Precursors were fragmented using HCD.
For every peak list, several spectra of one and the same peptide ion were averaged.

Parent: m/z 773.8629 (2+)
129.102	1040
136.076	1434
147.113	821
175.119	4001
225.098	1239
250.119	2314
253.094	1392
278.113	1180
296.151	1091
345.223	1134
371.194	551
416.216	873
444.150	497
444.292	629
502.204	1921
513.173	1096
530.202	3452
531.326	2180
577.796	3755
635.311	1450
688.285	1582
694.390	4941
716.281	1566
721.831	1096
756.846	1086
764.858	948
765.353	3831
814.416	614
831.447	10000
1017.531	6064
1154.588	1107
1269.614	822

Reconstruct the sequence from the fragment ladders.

The precursor has m/z 773.8629 and charge 2+, which gives a neutral mass of 1545.711 Da.

y series, reading in from the C-terminus, initial value water plus a proton (19.018):
y1 175.119: +156.101 = R
y3 345.223: +170.104 = a gap that could be A + V, or G + L/I
y4 444.292: +99.069 = V
y5 531.326: +87.034 = S
y6 694.390: +163.064 = Y
y7 831.447: +137.057 = H
y8 1017.531: +186.084 = W
y9 1154.588: +137.057 = H
y10 1269.614: +115.026 = D
Last y ion to whole peptide (MH+): 277.10 = a gap that could be N + Y

We read the b series from the N-terminus, starting from a proton (1.007):
b2 278.113: +277.106 = a gap that could be N + Y
b4 530.202: +252.089 = a gap that could be D + H
b5 716.281: +186.079 = W

Together the steps give {277.106}DHWHYSV{170.104}R, with each open stretch written as its mass.

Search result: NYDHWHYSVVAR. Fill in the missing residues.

277.106 Da is NY, whose residues add up to 277.106.
170.104 Da is VA, whose residues add up to 170.106.
Whole peptide: calculated 1545.711 Da, measured 1545.711.

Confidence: confident, 99%
Fragment assignments: imm. Y (136.076); y1 (175.119); int. DH-CO (225.098); a2 (250.119); int. DH (253.094); b2 (278.113); y3 (345.223); y4 (444.292); a4 (502.204); b4-NH3 (513.173); b4 (530.202); y5 (531.326); y9++ (577.796); y10++ (635.311); a5 (688.285); y6 (694.390); b5 (716.281); p-H2O++ (764.858); p-NH3++ (765.353); y7-NH3 (814.416); y7 (831.447); y8 (1017.531); y9 (1154.588); y10 (1269.614)